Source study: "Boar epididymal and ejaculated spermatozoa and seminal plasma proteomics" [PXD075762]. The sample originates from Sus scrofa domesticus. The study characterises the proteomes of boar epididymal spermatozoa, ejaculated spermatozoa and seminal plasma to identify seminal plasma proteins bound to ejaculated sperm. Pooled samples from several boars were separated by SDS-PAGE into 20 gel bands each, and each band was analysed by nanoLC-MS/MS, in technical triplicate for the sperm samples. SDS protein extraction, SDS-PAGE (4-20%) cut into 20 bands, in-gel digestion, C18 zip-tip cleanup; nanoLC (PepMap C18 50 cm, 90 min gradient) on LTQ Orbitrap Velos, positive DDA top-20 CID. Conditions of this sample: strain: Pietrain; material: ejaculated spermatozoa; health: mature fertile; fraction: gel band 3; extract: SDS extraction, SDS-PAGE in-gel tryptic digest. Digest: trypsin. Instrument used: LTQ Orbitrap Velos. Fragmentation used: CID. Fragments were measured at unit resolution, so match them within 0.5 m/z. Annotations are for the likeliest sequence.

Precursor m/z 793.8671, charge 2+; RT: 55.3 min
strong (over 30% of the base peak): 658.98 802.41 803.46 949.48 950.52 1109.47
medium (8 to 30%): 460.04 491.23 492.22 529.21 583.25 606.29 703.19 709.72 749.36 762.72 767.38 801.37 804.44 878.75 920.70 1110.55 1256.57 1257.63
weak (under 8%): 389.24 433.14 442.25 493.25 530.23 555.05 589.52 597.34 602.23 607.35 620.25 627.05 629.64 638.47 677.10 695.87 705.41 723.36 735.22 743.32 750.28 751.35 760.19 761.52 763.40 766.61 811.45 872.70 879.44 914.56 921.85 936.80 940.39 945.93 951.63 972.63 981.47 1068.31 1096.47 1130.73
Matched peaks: y4 491.23, y5 606.29, y5 isotope 607.35, b6-H2O 620.25, y6 705.41, y13++ 743.32, b7-H2O 767.38, y7 802.41, y7 isotope 803.46, y8 949.48, y8 isotope 950.52, b9 981.47, b10 1096.47, y9 1109.47, y9 isotope 1110.55, y10 1256.57, y10 isotope 1257.63
Match: TTGAFC(+57.02)FPVDSQTR - high
Formula: C68H103N19O23S
Explained intensity: 52%
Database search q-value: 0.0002
Precursor neutral mass: 1585.720 Da
Residues the ladder does not order: T2-A4, S11-R14